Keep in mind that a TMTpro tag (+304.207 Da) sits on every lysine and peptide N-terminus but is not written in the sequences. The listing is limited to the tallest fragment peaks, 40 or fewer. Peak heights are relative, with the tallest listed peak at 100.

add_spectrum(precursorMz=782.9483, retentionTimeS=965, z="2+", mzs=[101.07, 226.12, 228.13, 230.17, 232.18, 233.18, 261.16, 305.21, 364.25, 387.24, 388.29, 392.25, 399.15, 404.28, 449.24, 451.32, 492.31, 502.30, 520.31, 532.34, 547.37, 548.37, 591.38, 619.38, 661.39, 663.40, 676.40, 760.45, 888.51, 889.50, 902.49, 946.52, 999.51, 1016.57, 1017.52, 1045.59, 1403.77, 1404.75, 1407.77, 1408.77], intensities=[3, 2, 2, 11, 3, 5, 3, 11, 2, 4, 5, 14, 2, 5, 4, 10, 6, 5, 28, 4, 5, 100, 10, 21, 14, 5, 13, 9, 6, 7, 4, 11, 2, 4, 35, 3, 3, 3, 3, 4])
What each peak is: 451.32 [y1 +K] | 548.37 [y2 +P] | 663.40 [y3 +D] | 889.50 [y5 +PE] | 946.52 [y6 +G] | 1045.59 [y7 +V] | 392.25 [b1 +S] | 520.31 [b2 +Q] | 619.38 [b3 +V] | 676.40 [b4 +G] | 902.49 [b6 +PE] | 1017.52 [b7 +D] | 502.30 [b2-H2O] | 999.51 [b7-H2O] | 364.25 [a1] | 492.31 [a2] | 591.38 [a3] | 228.13 [int(QV)] | 399.15 [int(GPED)] | 101.07 [Q immonium] | 305.21 [tag ion]
Best match: SQVGPEDPK, probability 0.99
Mods: only the fixed ones; Formula: C56[13C]14H115N13[15N]4O22; Monoisotopic mass: 1563.8754 Da; Error: +4.3 ppm; Bonds covered: 7 of 8; Source protein: Opioid growth factor receptor (Ogfr, Q99PG2); Protein's organism: Mus musculus

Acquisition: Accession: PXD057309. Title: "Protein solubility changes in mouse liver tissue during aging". The sample analysed here came from Mus musculus. Recorded for this sample: run type: fraction series; material: liver; fraction: 22. Digested with trypsin. Fragment spectra were generated by HCD and measured on Orbitrap Exploris 480.